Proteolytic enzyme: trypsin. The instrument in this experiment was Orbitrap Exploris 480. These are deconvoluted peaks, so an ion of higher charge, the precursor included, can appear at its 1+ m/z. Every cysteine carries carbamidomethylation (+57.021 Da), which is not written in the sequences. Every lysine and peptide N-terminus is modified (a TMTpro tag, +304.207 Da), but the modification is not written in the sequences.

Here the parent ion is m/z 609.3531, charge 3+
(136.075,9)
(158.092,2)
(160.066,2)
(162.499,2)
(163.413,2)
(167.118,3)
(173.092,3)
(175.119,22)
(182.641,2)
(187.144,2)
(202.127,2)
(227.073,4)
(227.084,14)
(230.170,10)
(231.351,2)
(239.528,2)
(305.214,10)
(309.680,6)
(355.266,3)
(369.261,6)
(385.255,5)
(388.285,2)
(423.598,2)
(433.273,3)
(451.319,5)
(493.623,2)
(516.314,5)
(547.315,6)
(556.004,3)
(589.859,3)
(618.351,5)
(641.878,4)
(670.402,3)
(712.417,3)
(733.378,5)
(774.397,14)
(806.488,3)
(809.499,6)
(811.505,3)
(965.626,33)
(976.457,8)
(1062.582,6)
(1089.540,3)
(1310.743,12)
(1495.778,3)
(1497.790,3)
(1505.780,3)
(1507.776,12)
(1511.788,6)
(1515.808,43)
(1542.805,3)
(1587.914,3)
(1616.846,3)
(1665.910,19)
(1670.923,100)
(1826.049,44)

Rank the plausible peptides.
KISDEEIVER - 99%

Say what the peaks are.
parent at 1826.049; y1 at 175.119; y6 at 774.397; b6 at 1310.743; whole tag at 305.214; y8 at 976.457; b1^2 at 369.261; y4 at 516.314; b7^2 at 712.417; y9 at 1089.540; y1-NH3 at 158.092

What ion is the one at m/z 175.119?
The m/z 175.119 peak is y1, meaning the last residue (R), charge 1+.

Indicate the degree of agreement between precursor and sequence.
Expected m/z 609.3554; deviation -3.7 ppm.